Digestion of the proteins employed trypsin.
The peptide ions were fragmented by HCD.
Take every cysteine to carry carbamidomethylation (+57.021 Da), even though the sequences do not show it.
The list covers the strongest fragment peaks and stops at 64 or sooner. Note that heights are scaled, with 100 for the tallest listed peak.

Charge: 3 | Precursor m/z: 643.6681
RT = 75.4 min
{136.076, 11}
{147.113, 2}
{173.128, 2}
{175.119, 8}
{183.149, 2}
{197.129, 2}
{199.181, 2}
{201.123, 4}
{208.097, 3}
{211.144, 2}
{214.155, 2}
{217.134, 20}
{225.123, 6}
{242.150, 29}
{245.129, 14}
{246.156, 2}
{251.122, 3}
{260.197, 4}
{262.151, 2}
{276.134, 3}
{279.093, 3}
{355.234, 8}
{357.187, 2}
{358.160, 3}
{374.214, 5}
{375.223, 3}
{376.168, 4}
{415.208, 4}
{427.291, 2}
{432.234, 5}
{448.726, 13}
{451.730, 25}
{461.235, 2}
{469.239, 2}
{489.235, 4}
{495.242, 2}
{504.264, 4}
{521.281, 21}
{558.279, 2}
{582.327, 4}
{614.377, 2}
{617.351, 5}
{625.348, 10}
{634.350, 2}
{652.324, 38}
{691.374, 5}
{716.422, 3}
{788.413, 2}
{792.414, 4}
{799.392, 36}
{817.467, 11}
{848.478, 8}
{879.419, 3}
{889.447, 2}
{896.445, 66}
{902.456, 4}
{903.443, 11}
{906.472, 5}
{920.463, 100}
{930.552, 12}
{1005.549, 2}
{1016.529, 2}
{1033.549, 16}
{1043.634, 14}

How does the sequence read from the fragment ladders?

The uncharged mass of the precursor at m/z 643.6681 (3+) is 1927.982 Da.

Reading from the C-terminal end, the y series starts at water plus a proton (19.018):
y1 175.119: +156.101 = R
y2 246.156: +71.037 = A
y3 374.214: +128.058 = Q
y4 521.281: +147.067 = F
y5 652.324: +131.043 = M
y6 799.392: +147.068 = F
y7 896.445: +97.053 = P
From the last y ion to the intact peptide (MH+): 1032.54 = a gap, left open

The b ladder begins at 1.007 (a proton) and is read from the N-terminus:
b2 276.134: +275.127 = maybe F + Q, or K + M(+15.99); order not shown
b3 432.234: +156.100 = R
b? 920.463: +488.229 = a gap, left open
b? 1033.549: +113.086 = L/I

Together the steps give {275.127}R{488.229}LPFMFQAR, with each open stretch written as its mass. L = Leu or Ile.

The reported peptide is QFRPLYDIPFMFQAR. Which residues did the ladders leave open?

275.127 Da is QF, whose residues add up to 275.127.
488.229 Da is PLYD, whose residues add up to 488.227.
Its calculated mass is 1927.977 Da, and the precursor gives 1927.982.

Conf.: near certain, 99%
What each peak is: imm Y 136.076, y1 175.119, int(PL-CO) 183.149, int(PL) 211.144, int(PF-CO) 217.134, int(PF) 245.129, y2 246.156, b2 276.134, y3-NH3 357.187, y3 374.214, int(PFM) 376.168, b3-NH3 415.208, b3 432.234, y7^2 448.726, b7-H2O^2 451.730, int(PLYD) 489.235, y4 521.281, b5-NH3 625.348, y5 652.324, b6-NH3 788.413, y6 799.392, y7-NH3 879.419, y7 896.445, b7-H2O 902.456, b7-NH3 903.443, b7 920.463, a8 1005.549, b8-NH3 1016.529, b8 1033.549
Apparently also in the isolation window: LQIITVIEDLK, 2+, precursor 642.89. Ions: y1 147.113, b2 242.150, y2 260.197, b3 355.234, y3 375.223, y4 504.264, y5 617.351, y6 716.422, y7 817.467, y8 930.552, y9 1043.634